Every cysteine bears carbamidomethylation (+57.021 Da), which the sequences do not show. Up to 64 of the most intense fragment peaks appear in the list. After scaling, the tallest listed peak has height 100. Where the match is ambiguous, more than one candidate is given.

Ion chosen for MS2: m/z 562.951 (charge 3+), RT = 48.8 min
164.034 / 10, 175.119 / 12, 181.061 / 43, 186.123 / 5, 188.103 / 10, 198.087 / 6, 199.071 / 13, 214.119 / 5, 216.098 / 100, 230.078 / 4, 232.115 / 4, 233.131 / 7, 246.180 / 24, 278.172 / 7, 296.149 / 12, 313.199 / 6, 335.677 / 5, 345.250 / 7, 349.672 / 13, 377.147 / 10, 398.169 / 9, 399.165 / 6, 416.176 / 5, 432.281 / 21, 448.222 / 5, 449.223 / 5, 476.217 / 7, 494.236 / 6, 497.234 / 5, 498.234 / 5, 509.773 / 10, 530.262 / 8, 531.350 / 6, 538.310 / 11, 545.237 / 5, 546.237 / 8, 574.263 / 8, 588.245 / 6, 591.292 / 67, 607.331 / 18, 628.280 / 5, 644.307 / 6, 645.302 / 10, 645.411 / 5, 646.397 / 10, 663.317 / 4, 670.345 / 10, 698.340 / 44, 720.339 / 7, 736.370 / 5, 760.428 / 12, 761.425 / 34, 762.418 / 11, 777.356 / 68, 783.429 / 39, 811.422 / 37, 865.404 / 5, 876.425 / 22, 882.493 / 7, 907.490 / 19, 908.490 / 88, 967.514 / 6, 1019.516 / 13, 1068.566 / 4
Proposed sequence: GVRPAGCIVGEPTSMR
Reliability: confident
Lower-ranked matches: n/a
Intensity explained: 37%
Backbone bonds with an ion: 9 of 15
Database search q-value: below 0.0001
Fragment ions:
  777.356 y7
  591.292 y5
  698.340 b7
  783.429 a8
  811.422 b8
  876.425 y8
  349.672 b7++
  296.149 y5++
  175.119 y1
  538.310 b6
  670.345 a7
  574.263 y5-NH3
  720.339 y6
  967.514 b10
  494.236 y4
  313.199 b3
Probable second peptide in the scan: SQFDNVSVVK (2+), giving b2 216.098, y2 246.180, y3 345.250, y4 432.281, y5 531.350, y8 907.490

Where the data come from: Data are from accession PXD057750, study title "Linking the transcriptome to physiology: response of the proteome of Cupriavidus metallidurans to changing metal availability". Sample: Cupriavidus metallidurans CH34. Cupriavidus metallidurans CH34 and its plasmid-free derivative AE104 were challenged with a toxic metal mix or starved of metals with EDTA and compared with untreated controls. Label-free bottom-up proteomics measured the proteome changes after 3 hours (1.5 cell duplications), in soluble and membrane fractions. Recorded for this sample: medium: Tris-buffered mineral salt medium with sodium gluconate. The peptides result from digestion with trypsin. How were the spectra acquired? On Orbitrap Exploris 480, using HCD.